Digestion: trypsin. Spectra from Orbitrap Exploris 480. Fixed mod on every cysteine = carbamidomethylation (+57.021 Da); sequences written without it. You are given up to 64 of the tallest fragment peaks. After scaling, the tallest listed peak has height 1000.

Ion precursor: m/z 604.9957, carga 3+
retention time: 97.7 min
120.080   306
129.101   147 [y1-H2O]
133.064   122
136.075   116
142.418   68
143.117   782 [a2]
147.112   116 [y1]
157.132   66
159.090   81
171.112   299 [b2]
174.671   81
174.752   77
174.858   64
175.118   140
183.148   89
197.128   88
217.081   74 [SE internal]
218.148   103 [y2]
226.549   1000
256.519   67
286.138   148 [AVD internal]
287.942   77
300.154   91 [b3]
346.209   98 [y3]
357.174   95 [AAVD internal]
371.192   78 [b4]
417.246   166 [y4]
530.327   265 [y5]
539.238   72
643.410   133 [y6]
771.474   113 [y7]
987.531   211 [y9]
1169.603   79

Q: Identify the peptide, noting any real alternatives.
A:
#1 GIEAAVDAVSEQLLAQAK, probability 99%